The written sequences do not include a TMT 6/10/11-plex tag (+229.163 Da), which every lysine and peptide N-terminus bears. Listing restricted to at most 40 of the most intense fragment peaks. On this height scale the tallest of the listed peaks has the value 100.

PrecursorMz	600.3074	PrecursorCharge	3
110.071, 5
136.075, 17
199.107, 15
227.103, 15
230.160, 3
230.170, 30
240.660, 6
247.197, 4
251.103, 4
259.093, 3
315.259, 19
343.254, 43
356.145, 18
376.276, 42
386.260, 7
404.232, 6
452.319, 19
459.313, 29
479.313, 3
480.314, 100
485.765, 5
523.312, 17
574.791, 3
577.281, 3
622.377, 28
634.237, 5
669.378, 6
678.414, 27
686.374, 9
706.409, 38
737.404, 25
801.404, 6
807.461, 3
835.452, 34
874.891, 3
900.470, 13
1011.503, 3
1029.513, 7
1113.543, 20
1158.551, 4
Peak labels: 110.07 = imm. H, 136.08 = imm. Y, 199.11 = internal PE-CO, 227.10 = internal PE, 230.17 = tag ion, 240.66 = b2^2, 259.09 = internal EE, 315.26 = a1, 343.25 = b1, 356.15 = internal PEE, 376.28 = y1, 452.32 = a2, 459.31 = y2-CH4SO, 480.31 = b2, 523.31 = y2, 622.38 = y3-CH4SO, 634.24 = internal PEEYD, 678.41 = a4, 686.37 = y3, 706.41 = b4, 737.40 = y4-CH4SO, 801.40 = y4, 807.46 = a5, 835.45 = b5, 900.47 = y5-CH4SO, 1029.51 = y6-CH4SO, 1113.54 = b7, 1158.55 = y7-CH4SO
Interpretation: LHPEEYDYM[Oxidation]K, 0.99
Modifications: oxidation on M9 | Chemical formula: C76[13C]8H125N15[15N]2O24S | Monoisotopic mass: 1797.9013 Da | Precursor error: -0.5 ppm | Backbone bonds with an ion: 8 of 9 | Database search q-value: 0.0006 | From protein: Calumenin (CALU, A0A8P0P795) | Position in protein: 271-280 | Taxon: Canis lupus | Observed mass: 1797.900 Da | Cleavage: one end was not made by the enzyme | Residues whose order the peaks leave open: P3-E4

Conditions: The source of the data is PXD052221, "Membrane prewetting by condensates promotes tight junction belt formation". The sample analysed here came from Canis lupus familiaris. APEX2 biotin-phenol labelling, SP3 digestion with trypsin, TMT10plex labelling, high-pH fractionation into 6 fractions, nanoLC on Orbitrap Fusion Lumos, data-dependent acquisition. Experimental condition: strain: MDCK-II. The digest was prepared with trypsin. Mass spectrometer used: Orbitrap Fusion Lumos.